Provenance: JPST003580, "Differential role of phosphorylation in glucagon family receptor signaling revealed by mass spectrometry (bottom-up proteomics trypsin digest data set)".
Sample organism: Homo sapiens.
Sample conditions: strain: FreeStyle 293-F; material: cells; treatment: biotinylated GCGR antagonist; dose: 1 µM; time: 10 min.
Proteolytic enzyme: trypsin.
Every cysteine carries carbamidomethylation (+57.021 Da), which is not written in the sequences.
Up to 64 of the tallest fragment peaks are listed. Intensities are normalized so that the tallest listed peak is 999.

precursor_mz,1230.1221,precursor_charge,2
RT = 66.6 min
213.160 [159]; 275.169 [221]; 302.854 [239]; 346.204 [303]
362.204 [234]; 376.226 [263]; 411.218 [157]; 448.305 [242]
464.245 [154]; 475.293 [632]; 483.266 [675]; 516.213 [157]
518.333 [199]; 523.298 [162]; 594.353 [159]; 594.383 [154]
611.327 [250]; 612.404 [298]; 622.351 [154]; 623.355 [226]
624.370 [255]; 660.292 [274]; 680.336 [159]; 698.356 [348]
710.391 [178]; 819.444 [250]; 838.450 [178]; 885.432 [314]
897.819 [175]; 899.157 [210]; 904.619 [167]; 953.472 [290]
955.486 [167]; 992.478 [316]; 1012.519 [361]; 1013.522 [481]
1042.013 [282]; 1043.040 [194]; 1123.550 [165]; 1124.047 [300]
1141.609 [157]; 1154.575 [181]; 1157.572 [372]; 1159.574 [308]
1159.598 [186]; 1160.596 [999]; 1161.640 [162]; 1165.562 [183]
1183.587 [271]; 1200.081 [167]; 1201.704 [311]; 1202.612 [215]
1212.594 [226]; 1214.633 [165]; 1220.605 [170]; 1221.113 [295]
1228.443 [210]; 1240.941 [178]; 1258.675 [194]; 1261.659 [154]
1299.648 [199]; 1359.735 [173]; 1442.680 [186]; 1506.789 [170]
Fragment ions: [(483.27, "y4"), (475.29, "b4"), (1013.52, "y11 iso1"), (1012.52, "y11"), (698.36, "y7"), (992.48, "y19++"), (1159.57, "y12"), (346.20, "y3"), (1124.05, "y21++ iso1"), (1221.11, "prec-NH3++"), (1042.01, "y20++"), (1183.59, "b10-NH3"), (376.23, "b3"), (611.33, "y6"), (819.44, "b7-H2O"), (362.20, "internal VYV"), (623.36, "b5 iso1"), (275.17, "y2"), (1299.65, "b11"), (1258.68, "y13"), (1220.61, "prec-H2O++"), (1506.79, "y15"), (955.49, "y10"), (1123.55, "y21++"), (213.16, "b2"), (680.34, "y7-H2O"), (622.35, "b5")]
Hits:
- LVYVFSQDFTVFGGSLSGAHAQK with an M+1 precursor: highly likely
Molecular formula: C114H168N28O33 | Theoretical neutral mass: 2457.2329 Da | Backbone bonds with an ion: 14 of 22 | Organism: Homo sapiens | Observed mass: 2458.230 Da (M+1 peak) | Stretches of unproven order: L1-V2, S6-D8, F9-T10, G14-L16, G18-A19, Q22-K23